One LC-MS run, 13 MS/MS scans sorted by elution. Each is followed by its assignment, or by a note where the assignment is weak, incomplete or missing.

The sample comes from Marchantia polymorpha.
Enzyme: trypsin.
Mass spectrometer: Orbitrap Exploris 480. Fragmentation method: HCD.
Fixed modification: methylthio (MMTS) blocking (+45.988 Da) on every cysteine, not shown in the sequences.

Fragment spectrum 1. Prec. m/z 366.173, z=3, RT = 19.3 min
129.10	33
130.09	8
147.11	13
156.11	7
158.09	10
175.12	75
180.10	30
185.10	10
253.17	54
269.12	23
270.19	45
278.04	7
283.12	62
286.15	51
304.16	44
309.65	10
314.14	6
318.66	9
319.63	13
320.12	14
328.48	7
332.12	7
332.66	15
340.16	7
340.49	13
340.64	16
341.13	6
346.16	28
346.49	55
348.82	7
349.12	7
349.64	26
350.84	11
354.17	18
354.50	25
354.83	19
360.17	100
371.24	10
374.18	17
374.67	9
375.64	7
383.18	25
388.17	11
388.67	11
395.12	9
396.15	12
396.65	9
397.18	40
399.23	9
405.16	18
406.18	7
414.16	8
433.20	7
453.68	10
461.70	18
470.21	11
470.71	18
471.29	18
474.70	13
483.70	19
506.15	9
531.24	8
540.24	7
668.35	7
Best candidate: no reliable match

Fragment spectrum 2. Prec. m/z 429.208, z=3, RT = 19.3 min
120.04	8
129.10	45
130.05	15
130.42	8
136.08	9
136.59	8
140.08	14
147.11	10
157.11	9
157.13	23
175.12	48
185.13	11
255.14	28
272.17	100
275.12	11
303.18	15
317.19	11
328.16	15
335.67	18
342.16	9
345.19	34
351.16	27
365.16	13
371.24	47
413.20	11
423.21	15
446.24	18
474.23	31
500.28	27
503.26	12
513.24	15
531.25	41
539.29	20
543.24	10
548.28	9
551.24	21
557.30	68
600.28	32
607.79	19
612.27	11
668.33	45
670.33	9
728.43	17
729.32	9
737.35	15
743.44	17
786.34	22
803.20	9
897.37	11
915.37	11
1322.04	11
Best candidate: RTSEGSE(-18.01)GEVPR (prob. 45%); alternatively RTSEGS(-18.01)EGEVPR (prob. 45%)
Localization is not certain.
Peak annotations under the best match:
136.59 → y2^2
157.11 → y1-18
175.12 → y1
255.14 → y2-17
272.17 → y2
317.19 → a3
328.16 → b3-17
345.19 → b3
365.16 → b7^2
371.24 → y3
423.21 → parent-18^3
446.24 → a4
474.23 → b4
500.28 → y4
503.26 → a5
513.24 → b5-18
531.25 → b5
539.29 → y5-18
557.30 → y5
600.28 → b6-18
668.33 → y6
729.32 → b7
737.35 → y7-18
786.34 → b8
897.37 → b9-18
915.37 → b9

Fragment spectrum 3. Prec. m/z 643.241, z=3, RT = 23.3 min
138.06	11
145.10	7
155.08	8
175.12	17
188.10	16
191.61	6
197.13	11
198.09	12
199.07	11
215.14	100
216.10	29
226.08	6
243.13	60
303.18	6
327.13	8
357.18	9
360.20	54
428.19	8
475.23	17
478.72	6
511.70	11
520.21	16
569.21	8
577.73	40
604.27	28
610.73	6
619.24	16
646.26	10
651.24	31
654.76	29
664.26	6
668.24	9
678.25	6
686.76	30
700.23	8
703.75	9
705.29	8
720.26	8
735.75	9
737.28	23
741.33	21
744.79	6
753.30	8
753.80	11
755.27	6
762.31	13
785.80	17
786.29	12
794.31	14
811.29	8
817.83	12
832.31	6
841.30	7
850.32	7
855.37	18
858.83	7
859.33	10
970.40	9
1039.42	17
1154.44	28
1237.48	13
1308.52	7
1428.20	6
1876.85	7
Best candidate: LENTAM(+15.99)DS(+79.97)DNHEDGQR (prob. 99%)
Mods: oxidation on M6 and phosphorylation on S8
Matched intensity: 67%
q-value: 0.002
Peak annotations:
175.12 → y1
188.10 → int(NT-28)
198.09 → int(NT-18)
215.14 → a2
216.10 → int(NT)
243.13 → b2
303.18 → y2
357.18 → b3
360.20 → y3
428.19 → y7^2
475.23 → y4
520.21 → y9-98^2
577.73 → y10-98^2
604.27 → y5
651.24 → y11-98^2
668.24 → y11-64^2
686.76 → y12-98^2
700.23 → y11^2
703.75 → y12-64^2
735.75 → y12^2
737.28 → y13-98^2
741.33 → y6
794.31 → y14-98^2
855.37 → y7
858.83 → y15-98^2
859.33 → y15-98^2 M+1
970.40 → y8
1039.42 → y9-98
1154.44 → y10-98

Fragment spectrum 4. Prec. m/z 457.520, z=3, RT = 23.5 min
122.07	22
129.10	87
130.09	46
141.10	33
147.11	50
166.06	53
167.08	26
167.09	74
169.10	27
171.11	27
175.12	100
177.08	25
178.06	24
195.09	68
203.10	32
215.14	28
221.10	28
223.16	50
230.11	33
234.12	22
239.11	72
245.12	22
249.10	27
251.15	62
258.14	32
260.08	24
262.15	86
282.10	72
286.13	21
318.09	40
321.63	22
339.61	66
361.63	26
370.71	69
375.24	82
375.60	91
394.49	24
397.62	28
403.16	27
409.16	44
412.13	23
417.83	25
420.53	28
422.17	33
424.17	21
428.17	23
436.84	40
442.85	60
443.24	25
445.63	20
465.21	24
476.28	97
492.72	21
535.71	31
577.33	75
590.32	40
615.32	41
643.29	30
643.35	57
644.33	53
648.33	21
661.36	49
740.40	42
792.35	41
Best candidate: THDTADDTTLSR + a calcium ion in place of two protons (+37.947 Da) (site open) (prob. 90%)
Peak annotations:
175.12 → y1
221.10 → b2-18
239.11 → b2
245.12 → y2-17
262.15 → y2
375.24 → y3
397.62 → b7^2
476.28 → y4
577.33 → y5

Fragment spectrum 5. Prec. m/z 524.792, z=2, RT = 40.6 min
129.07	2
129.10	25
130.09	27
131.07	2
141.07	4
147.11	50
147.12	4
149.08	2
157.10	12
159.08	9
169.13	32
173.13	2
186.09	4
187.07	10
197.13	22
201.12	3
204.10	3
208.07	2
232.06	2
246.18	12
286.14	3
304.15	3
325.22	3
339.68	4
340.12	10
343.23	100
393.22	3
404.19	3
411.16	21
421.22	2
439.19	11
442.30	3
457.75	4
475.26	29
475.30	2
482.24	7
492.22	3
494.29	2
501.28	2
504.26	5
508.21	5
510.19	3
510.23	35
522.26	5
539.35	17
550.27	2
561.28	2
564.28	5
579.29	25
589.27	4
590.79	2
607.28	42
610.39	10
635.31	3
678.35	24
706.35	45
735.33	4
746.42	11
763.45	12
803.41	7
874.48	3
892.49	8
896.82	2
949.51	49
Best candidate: VGEH(+15.99)APVPVK (prob. 90%)
Mods: oxidation on H4
Matched intensity: 89%
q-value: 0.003
Peak annotations:
129.10 → a2
130.09 → y1-17
147.11 → y1
157.10 → b2
159.08 → int(GE-28)
169.13 → int(PV-28)
187.07 → int(GE)
197.13 → int(PV)
246.18 → y2
286.14 → b3
304.15 → b6^2
325.22 → y3-18
340.12 → int(GEH(+15.99))
343.23 → y3
411.16 → int(GEH(+15.99)A)
421.22 → int(H(+15.99)APV)
439.19 → b4
442.30 → y4
475.26 → y9^2
482.24 → a5
492.22 → b5-18
510.23 → b5
539.35 → y5
579.29 → a6
589.27 → b6-18
607.28 → b6
610.39 → y6
678.35 → a7
706.35 → b7
746.42 → y7-17
763.45 → y7
803.41 → b8
874.48 → y8-18
892.49 → y8
949.51 → y9

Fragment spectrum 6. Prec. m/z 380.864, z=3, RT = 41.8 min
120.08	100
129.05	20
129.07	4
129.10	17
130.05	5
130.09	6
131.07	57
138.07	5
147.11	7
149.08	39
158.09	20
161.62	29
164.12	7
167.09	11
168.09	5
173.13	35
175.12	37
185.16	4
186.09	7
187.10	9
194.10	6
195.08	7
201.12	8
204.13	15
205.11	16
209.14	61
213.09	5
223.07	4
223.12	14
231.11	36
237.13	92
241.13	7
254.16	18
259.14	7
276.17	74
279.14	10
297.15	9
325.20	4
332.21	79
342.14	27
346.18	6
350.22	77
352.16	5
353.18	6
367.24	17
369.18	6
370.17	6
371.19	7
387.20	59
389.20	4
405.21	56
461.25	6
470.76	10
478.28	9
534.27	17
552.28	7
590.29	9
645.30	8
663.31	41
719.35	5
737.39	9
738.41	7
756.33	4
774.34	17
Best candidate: no confident match

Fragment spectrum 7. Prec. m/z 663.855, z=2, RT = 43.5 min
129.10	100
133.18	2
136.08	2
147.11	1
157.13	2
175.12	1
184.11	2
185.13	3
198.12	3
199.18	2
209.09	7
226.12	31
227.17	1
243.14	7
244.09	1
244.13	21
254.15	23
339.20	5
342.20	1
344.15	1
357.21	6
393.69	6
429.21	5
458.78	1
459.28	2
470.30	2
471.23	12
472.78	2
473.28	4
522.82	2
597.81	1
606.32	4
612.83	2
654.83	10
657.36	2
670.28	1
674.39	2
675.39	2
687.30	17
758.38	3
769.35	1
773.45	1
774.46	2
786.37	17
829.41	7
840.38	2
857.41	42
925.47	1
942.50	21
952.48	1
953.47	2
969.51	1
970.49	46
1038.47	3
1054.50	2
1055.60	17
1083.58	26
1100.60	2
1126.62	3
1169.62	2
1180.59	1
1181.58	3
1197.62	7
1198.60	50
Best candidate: RAQDSEVALLN(-17.03)K (prob. 70%)
Peak annotations:
129.10 → y1-18
147.11 → y1
226.12 → y2-18
244.13 → y2
339.20 → y3-18
344.15 → b6^2
357.21 → y3
393.69 → b7^2
429.21 → b8^2
470.30 → y4
471.23 → b4
670.28 → b6-17
687.30 → b6
758.38 → a7
769.35 → b7-17
786.37 → b7
829.41 → a8
840.38 → b8-17
857.41 → b8
942.50 → a9
952.48 → b9-18
953.47 → b9-17
970.49 → b9
1083.58 → b10
1180.59 → b11

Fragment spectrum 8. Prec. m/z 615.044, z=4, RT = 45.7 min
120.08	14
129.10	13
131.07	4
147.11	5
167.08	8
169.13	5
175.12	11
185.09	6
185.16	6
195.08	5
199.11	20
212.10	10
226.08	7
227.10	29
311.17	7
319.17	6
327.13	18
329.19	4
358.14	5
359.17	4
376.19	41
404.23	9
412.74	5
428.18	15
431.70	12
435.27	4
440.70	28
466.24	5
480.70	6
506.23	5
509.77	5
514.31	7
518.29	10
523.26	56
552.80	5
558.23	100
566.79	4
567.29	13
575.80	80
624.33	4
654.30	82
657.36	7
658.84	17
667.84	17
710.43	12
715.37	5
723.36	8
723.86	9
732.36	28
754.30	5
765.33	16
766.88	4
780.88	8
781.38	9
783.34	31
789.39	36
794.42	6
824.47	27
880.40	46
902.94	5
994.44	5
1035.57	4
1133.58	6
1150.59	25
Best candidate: TGR(+14.02)GKPVNPNDPSENPEMFGGSR (prob. 75%); alternatively TGRGK(+14.02)PVNPNDPSENPEMFGGSR (prob. 10%)
Localization is not certain.
Peak annotations under the best match:
120.08 → imm(F)
167.08 → int(PS-18)
175.12 → y1
185.09 → int(PS)
199.11 → int(PE-28)
212.10 → int(NP)
227.10 → int(PE)
311.17 → int(PVN)
319.17 → y3
327.13 → int(PND)
329.19 → b3
358.14 → int(PEM)
359.17 → y4-17
376.19 → y4
404.23 → b8-17^2
412.74 → b8^2
428.18 → int(PSEN)
431.70 → y8-18^2
440.70 → y8^2
506.23 → y5-17
509.77 → b10-17^2
514.31 → b5
518.29 → b10^2
523.26 → y5
566.79 → b11-18^2
567.29 → b11-17^2
575.80 → b11^2
624.33 → b12^2
654.30 → y6
658.84 → b13-18^2
667.84 → b13^2
710.43 → b7
723.36 → b14-18^2
723.86 → b14-17^2
732.36 → b14^2
765.33 → y7-18
780.88 → b15-17^2
781.38 → b15-17^2 M+1
783.34 → y7
789.39 → b15^2
824.47 → b8
880.40 → y8
994.44 → y9
1035.57 → b10
1133.58 → b11-17
1150.59 → b11

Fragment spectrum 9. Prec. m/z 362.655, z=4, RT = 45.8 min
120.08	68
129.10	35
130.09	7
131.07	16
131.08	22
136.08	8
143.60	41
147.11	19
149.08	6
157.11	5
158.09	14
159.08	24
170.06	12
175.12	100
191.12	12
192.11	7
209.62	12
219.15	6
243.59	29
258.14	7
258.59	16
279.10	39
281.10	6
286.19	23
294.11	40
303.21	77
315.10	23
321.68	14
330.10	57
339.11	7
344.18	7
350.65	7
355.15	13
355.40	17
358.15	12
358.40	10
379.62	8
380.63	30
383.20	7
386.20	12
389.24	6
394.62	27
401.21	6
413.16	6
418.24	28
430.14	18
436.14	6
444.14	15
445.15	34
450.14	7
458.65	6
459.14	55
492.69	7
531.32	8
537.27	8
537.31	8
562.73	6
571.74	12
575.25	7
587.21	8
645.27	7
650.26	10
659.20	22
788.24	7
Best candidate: SAFAEDEELDKR + a calcium ion in place of two protons (+37.947 Da) (site open) (prob. 90%)
Peak annotations:
120.08 → imm(F)
131.08 → a2
143.60 → y2-17^2
157.11 → y1-18
158.09 → y1-17
159.08 → b2
175.12 → y1
209.62 → y3^2
286.19 → y2-17
303.21 → y2
321.68 → y5-18^2
358.15 → parent-18^4
358.40 → parent-18^4 M+1
386.20 → y6-18^2
401.21 → y3-17
418.24 → y3
531.32 → y4
562.73 → y9-18^2
571.74 → y9^2
645.27 → y10^2
659.20 → b6
788.24 → b7

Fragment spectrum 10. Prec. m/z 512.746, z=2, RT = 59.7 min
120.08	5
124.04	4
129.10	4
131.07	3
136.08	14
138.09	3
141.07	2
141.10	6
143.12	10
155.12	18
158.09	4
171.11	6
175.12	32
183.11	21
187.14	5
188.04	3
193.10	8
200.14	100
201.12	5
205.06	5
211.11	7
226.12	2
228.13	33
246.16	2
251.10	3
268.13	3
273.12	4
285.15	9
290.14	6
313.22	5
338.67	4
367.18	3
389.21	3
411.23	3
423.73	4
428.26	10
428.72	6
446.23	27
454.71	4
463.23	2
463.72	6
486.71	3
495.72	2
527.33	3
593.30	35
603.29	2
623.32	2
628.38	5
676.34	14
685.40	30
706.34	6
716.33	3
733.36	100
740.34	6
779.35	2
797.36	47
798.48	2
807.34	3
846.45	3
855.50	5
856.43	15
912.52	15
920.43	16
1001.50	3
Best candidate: NLGM(+15.99)FGVDR (prob. 99%)
Mods: oxidation on M4
Matched intensity: 63%
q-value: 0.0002
Peak annotations:
120.08 → imm(F)
143.12 → int(LG-28)
158.09 → y1-17
171.11 → int(LG)
175.12 → y1
200.14 → a2
205.06 → int(GM(+15.99))
211.11 → b2-17
228.13 → b2
268.13 → b3-17
273.12 → y2-17
285.15 → b3
290.14 → y2
389.21 → y3
446.23 → y4
593.30 → y5
676.34 → y6-64
733.36 → y7-64
740.34 → y6
779.35 → y7-18
797.36 → y7
846.45 → y8-64

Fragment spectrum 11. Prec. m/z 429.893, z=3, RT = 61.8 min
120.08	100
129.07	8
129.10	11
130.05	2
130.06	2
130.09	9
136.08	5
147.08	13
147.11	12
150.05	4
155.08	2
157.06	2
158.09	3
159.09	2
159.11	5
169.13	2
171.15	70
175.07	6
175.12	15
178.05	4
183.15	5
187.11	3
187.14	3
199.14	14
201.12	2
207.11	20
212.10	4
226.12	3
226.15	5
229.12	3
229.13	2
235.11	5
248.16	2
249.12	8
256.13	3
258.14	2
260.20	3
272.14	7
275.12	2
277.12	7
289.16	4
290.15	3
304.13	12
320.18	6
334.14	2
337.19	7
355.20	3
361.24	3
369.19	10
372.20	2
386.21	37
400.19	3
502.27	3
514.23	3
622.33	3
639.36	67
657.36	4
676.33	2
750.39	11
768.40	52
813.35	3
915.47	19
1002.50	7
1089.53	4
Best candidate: VVSSFEGT(-18.01)LPNR (prob. 85%)
Mods: dehydration on T8
Matched intensity: 79%
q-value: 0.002
Peak annotations:
120.08 → imm(F)
147.08 → int(SS-28)
157.06 → int(SS-18)
158.09 → y1-17
159.11 → int(VS-28)
171.15 → a2
175.07 → int(SS)
175.12 → y1
187.11 → int(VS)
199.14 → b2
207.11 → int(SF-28)
212.10 → int(PN)
235.11 → int(SF)
249.12 → int(FE-28)
272.14 → y2-17
277.12 → int(FE)
289.16 → y2
320.18 → y6^2
334.14 → int(FEG)
355.20 → b4-18
369.19 → y3-17
386.21 → y3
502.27 → b5-18
622.33 → y6-17
639.36 → y6
750.39 → y7-18
768.40 → y7
915.47 → y8
1002.50 → y9
1089.53 → y10

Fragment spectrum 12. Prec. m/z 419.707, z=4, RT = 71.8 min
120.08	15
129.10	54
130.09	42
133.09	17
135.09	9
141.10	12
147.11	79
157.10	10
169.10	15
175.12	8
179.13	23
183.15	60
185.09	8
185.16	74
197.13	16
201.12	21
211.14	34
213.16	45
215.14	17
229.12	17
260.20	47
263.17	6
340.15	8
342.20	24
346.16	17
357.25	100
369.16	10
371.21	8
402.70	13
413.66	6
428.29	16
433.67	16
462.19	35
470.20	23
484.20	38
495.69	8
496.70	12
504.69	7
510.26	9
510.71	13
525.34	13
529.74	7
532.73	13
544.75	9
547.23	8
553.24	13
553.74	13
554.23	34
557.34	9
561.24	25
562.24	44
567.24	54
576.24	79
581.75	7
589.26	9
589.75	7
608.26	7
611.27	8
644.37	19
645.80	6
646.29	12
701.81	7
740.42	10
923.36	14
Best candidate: IVEIDEETPSPAPLK with a calcium ion in place of two protons (+37.947 Da); the site is not settled (prob. 90%)
Peak annotations:
129.10 → y1-18
130.09 → y1-17
147.11 → y1
179.13 → y3^2
185.16 → a2
213.16 → b2
260.20 → y2
263.17 → y5^2
342.20 → b3
357.25 → y3
428.29 → y4
525.34 → y5
608.26 → b5
611.27 → y11^2

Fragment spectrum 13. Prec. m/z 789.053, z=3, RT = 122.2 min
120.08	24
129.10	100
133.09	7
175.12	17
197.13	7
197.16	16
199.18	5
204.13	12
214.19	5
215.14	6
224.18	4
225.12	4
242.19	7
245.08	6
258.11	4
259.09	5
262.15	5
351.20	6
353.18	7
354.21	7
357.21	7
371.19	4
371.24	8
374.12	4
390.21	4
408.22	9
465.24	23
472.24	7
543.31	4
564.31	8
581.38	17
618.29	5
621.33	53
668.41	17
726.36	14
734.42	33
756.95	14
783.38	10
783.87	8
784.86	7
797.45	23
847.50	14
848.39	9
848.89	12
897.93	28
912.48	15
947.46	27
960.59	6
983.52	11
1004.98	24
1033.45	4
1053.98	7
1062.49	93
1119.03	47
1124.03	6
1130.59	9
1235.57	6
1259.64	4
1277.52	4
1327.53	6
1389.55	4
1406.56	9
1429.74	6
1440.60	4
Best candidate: KIDDVVEDAVEFADESPLPVR plus a sodium ion in place of a proton (+21.982 Da), site not determined (prob. 90%)
Peak annotations:
120.08 → imm(F)
175.12 → y1
197.13 → int(PV)
214.19 → a2
224.18 → b2-18
242.19 → b2
245.08 → int(DE)
354.21 → y3-17
357.21 → b3
371.24 → y3
472.24 → b4
581.38 → y5
618.29 → b11^2
668.41 → y6
783.38 → parent-17^3
783.87 → y14^2
784.86 → b14^2
797.45 → y7
848.39 → y15^2
848.89 → y15^2 M+1
897.93 → y16^2
912.48 → y8
947.46 → y17^2
983.52 → y9
1004.98 → y18^2
1053.98 → y19-17^2
1062.49 → y19^2
1119.03 → y20^2
1130.59 → y10
1235.57 → b11
1429.74 → y13